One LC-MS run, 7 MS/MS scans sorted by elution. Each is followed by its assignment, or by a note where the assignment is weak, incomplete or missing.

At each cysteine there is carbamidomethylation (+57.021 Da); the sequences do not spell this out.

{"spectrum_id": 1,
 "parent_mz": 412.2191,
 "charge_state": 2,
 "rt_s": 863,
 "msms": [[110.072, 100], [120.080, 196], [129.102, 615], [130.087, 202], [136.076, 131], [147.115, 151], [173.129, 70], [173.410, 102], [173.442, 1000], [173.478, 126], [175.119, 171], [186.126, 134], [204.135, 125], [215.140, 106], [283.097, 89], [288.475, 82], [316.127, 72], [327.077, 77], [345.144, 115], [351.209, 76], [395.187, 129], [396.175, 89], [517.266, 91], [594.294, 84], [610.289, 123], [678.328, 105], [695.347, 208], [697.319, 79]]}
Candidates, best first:
1) KTENFGK (very likely, 95%)
Mods: none; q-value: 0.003
Marked peaks: 120.08: immonium F, 130.09: y1-NH3, 147.12: y1, 186.13: y2-H2O, 204.14: y2, 345.14: internal TEN, 351.21: y3, 594.29: y5, 678.33: y6-NH3, 695.35: y6

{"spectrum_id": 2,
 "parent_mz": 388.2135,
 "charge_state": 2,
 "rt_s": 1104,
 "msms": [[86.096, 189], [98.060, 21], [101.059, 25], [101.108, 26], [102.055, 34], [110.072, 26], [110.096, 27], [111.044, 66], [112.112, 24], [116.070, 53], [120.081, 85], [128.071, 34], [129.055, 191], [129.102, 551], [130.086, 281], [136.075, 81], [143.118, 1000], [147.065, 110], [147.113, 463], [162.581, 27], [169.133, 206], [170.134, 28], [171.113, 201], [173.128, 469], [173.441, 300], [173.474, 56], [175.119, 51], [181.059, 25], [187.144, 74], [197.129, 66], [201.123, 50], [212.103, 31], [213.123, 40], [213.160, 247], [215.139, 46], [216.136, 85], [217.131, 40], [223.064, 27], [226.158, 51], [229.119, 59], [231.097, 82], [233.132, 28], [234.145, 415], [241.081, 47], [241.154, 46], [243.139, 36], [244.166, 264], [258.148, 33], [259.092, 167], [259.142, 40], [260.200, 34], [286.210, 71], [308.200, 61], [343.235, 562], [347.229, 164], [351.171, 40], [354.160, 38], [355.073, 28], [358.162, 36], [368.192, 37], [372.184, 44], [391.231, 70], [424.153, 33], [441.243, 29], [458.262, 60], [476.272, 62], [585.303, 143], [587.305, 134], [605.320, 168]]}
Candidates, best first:
1) GLEELSK (very likely, 90%)
Mods: none; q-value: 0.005
Marked peaks: 86.10: immonium L/I, 101.11: immonium K, 102.06: immonium E, 129.10: y1-H2O, 130.09: y1-NH3, 143.12: a2, 147.11: y1, 171.11: b2, 216.14: y2-H2O, 234.15: y2, 347.23: y3, 458.26: y4-H2O, 476.27: y4, 587.31: y5-H2O, 605.32: y5

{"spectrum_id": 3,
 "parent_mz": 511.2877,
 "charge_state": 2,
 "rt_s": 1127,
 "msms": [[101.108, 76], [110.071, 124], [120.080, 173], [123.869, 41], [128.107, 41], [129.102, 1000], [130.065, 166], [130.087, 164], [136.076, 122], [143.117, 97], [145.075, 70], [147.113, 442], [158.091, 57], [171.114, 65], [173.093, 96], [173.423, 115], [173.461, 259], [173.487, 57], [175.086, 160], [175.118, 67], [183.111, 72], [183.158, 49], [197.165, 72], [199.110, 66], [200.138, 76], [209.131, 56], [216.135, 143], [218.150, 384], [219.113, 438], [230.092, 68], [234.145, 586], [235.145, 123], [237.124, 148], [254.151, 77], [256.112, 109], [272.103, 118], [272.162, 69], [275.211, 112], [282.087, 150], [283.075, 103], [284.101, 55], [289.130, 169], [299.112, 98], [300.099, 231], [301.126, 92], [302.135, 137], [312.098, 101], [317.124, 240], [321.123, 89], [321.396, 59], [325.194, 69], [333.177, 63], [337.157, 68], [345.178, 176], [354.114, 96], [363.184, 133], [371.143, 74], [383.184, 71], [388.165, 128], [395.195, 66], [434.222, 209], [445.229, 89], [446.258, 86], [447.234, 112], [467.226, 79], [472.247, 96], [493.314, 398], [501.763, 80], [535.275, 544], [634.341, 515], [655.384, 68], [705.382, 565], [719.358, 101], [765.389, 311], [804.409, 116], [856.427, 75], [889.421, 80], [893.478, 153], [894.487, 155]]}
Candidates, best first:
1) KKGFDLDAK (very likely, 90%)
Mods: none; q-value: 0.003
Marked peaks: 101.11: a1, 120.08: immonium F, 129.10: y1-H2O, 130.09: y1-NH3, 147.11: y1, 200.14: y2-H2O, 218.15: y2, 333.18: y3, 446.26: y4, 447.23: y8²⁺, 765.39: y7, 804.41: b7, 893.48: y8, 894.49: y8 13C

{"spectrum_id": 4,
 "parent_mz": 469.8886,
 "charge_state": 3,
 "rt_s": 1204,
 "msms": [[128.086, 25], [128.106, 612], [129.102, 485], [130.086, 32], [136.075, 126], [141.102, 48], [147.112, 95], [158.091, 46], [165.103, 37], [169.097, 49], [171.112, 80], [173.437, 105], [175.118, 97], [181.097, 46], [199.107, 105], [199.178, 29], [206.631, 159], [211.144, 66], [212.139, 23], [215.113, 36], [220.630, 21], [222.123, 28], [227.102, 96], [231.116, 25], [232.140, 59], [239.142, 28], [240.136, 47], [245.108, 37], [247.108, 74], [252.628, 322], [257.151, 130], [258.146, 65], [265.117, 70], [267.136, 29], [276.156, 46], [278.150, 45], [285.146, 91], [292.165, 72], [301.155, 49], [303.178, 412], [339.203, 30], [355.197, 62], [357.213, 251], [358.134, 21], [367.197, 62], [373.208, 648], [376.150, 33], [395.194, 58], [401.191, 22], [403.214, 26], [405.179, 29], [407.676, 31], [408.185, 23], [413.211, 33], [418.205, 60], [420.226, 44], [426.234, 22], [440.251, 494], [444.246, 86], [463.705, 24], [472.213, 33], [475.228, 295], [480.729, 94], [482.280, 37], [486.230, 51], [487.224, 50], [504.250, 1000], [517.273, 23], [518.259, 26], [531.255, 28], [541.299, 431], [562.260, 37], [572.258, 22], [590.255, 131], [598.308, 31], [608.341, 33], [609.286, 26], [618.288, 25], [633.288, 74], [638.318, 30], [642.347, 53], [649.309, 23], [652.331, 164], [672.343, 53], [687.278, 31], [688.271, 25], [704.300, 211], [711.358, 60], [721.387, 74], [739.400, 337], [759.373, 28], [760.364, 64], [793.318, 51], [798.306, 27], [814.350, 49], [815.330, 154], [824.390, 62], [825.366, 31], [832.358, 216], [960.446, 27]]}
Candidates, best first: no confident match

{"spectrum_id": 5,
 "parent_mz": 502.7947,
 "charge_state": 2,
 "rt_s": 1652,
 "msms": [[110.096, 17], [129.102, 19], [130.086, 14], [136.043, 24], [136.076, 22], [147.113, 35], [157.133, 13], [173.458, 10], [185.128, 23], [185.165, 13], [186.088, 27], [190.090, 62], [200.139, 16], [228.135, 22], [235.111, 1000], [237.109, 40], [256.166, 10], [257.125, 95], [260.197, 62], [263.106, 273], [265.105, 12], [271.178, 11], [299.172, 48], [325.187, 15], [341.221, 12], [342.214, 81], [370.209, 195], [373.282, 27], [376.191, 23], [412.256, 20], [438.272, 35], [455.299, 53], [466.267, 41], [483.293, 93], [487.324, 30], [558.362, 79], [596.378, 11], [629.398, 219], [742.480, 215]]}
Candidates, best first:
1) KALDM[Oxidation]GIIK (likely, 65%)
Marked peaks: 129.10: y1-H2O, 130.09: y1-NH3, 147.11: y1, 200.14: b2, 260.20: y2, 373.28: y3

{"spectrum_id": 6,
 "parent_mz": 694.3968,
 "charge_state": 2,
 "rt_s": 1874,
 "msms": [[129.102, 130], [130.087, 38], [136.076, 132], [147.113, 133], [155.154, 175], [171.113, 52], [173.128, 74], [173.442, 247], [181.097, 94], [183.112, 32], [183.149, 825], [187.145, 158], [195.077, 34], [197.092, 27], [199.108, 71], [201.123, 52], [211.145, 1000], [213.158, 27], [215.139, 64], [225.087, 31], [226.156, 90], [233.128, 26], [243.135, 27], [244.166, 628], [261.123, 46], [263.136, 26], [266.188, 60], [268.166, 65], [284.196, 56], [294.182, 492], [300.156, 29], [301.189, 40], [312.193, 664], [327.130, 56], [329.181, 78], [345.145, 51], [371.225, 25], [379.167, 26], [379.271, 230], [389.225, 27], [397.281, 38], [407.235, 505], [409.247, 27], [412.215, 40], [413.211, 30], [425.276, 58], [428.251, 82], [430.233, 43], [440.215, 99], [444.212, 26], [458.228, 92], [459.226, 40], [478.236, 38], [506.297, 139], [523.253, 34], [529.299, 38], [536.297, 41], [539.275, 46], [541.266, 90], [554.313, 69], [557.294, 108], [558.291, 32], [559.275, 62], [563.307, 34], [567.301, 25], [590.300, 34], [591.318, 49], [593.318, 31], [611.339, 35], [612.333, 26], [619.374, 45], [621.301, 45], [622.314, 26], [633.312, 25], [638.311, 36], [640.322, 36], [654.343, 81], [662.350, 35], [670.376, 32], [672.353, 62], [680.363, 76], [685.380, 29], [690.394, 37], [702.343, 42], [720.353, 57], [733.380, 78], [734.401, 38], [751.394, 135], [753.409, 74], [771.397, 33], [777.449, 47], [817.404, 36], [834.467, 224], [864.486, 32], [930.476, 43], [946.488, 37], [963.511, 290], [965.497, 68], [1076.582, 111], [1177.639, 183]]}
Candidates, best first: unassigned

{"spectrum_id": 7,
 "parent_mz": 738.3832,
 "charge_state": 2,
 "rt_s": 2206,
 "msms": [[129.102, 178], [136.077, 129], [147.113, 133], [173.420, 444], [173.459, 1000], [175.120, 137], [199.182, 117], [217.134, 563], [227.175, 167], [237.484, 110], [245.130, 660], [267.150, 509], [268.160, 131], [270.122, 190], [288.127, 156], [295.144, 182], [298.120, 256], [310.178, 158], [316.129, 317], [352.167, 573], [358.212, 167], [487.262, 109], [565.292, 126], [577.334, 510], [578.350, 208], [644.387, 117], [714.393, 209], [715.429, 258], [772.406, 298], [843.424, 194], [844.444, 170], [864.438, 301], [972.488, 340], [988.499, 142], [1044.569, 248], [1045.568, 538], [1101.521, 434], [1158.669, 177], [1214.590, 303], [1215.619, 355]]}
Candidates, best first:
1) FFGLFGTEPGIYK (very likely, 90%)
Mods: none; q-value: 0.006
Marked peaks: 129.10: y1-H2O, 136.08: immonium Y, 147.11: y1, 267.15: a2, 295.14: b2, 310.18: y2, 352.17: b3, 577.33: y5, 864.44: y8

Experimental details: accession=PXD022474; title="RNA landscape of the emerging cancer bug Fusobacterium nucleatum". Material from Fusobacterium nucleatum subsp. nucleatum ATCC 23726 was analysed. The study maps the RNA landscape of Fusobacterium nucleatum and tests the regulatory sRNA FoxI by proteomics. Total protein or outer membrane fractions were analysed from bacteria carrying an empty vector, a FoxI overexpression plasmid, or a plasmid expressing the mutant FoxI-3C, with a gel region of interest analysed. The digestion used trypsin. The spectra come from Orbitrap Fusion, and fragmentation was by HCD.